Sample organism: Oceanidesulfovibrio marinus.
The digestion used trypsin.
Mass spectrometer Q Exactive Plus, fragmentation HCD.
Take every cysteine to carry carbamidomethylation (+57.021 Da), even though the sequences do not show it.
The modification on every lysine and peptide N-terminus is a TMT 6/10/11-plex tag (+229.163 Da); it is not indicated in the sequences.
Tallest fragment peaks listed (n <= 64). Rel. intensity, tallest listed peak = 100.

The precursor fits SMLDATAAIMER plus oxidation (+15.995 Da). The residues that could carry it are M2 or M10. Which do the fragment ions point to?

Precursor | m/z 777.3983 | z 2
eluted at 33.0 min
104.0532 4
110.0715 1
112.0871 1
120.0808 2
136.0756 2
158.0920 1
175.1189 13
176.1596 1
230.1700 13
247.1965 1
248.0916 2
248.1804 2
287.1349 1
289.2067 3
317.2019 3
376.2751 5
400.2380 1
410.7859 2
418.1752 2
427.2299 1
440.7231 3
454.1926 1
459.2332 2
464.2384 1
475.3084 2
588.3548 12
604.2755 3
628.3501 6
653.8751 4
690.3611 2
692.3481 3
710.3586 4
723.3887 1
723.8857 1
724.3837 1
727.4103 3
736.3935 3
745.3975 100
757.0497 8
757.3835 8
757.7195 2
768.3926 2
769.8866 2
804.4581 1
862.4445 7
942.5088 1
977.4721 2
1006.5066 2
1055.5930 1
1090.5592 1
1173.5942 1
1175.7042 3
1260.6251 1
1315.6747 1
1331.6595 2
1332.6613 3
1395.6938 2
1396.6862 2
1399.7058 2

The peptide is SM[Oxidation]LDATAAIMER; the site is M2. y6 at 690.3611, b4 at 692.3481 and y8 at 862.4445 can be matched with the modification on M2, but not with it on M10.

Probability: 0.99
What each peak is:
  745.3975 p-CH4SO(2+)
  230.1700 tag ion
  175.1189 y1
  862.4445 y8
  628.3501 b4-CH4SO
  104.0532 immonium M
  317.2019 b1
  289.2067 a1
  692.3481 b4
  690.3611 y6
  1006.5066 b8
  768.3926 p-H2O(2+)
  418.1752 y3-NH3
  977.4721 y9
  1055.5930 b9-CH4SO
  158.0920 y1-NH3
  942.5088 b8-CH4SO
  1173.5942 y11-CH4SO
  400.2380 b2-CH4SO
  464.2384 b2
  1090.5592 y10
  287.1349 y2-NH3
  1315.6747 b11-CH4SO
  112.0871 immonium R-NH3